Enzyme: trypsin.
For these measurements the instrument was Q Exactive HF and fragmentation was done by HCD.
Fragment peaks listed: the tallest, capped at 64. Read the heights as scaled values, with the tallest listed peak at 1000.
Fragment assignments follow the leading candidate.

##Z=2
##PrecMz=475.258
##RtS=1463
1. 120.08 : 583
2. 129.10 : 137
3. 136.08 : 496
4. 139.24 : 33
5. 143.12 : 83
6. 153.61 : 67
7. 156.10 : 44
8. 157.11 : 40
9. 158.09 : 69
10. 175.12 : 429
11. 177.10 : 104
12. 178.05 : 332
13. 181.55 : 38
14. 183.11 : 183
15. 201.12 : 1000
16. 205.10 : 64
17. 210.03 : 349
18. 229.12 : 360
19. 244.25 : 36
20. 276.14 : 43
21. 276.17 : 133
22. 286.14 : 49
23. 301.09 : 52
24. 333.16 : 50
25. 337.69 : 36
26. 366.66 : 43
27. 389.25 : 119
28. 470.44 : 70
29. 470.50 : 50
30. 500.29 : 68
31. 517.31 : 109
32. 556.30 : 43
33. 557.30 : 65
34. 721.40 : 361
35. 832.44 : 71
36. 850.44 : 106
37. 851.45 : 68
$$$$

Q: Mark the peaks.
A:
y1 +R	175.12
y2 +T	276.17
y3 +L	389.25
y4 +Q	517.31
y6 +GF	721.40
y7 +E	850.44
b2 +VE	229.12
b3 +G	286.14
y1-H2O	157.11
y1-NH3	158.09
y4-NH3	500.29
a2	201.12
internal GF-CO	177.10
internal GF	205.10
internal GFQ	333.16
Imm-F	120.08

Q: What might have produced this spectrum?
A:
1. VEGFQLTR: confident, 99%

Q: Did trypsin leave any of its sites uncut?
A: Zero missed sites.

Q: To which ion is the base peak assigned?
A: The peak at m/z 201.12 is a2: the first 2 residues (VE), charge 1+, minus CO.

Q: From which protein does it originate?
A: DUF2057 domain-containing protein (CJF24_07165, A0ABY3MN90, Aeromonas veronii), residues 140 to 147; the same sequence is also encoded elsewhere (other genes: 9).

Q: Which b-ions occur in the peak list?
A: b2 and b3.